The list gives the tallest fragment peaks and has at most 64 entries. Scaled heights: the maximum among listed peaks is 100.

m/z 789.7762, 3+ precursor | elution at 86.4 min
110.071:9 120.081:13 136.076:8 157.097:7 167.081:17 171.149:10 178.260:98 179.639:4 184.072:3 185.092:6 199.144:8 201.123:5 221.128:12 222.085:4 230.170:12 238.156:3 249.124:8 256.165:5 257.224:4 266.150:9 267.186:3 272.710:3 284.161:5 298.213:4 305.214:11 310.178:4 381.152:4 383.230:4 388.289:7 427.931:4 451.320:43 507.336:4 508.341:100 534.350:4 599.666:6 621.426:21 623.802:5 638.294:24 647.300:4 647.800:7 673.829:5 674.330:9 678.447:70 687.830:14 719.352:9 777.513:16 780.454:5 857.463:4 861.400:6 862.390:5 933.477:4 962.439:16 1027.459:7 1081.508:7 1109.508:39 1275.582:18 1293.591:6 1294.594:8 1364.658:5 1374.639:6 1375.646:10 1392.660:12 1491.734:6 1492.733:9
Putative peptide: TFYGLHQDFPSVVVVGLGK(+304.21) - 0.99
Mods: a TMTpro tag on K19
Formula: C106[13C]7H172N24[15N]2O29
Monoisotopic mass: 2366.2959 Da
Source protein: Cytosol aminopeptidase (Lap3, Q9CPY7)
Protein's organism: Mus musculus
Observed mass: 2366.307 Da
Residues the ladder does not order: T1-F2, Y3-H6, Q7-D8, P10-S11
Matched peaks: 110.071 (immonium H) | 120.081 (immonium F) | 136.076 (immonium Y) | 157.097 (internal-VG) | 167.081 (internal-PS-H2O) | 171.149 (internal-VV-CO) | 185.092 (internal-PS) | 199.144 (internal-VV) | 221.128 (a(2)) | 249.124 (b(2)) | 256.165 (internal-VVG) | 266.150 (internal-PSV-H2O) | 284.161 (internal-PSV) | 298.213 (internal-VVV) | 305.214 (tag ion) | 381.152 (internal-HQD) | 383.230 (internal-PSVV) | 451.320 (y(1)) | 508.341 (y(2)) | 621.426 (y(3)) | 638.294 (b(11)-H2O++) | 647.300 (b(11)++) | 678.447 (y(4)) | 687.830 (b(12)-H2O++) | 719.352 (b(6)) | 777.513 (y(5)) | 962.439 (b(8)) | 1081.508 (a(9)) | 1109.508 (b(9)) | 1275.582 (b(11)-H2O) | 1293.591 (b(11)) | 1294.594 (b(11) M+1) | 1364.658 (a(12)) | 1374.639 (b(12)-H2O) | 1375.646 (b(12)-H2O M+1) | 1392.660 (b(12)) | 1491.734 (b(13)) | 1492.733 (b(13) M+1)

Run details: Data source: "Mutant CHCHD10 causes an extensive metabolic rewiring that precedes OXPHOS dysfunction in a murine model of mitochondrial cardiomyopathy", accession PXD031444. Sample from Mus musculus. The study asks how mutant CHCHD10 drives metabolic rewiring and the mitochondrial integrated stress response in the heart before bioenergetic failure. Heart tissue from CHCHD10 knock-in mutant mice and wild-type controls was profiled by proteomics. The sample: material: heart. Digest: trypsin. Instrument = Orbitrap Fusion Lumos; fragmentation = HCD.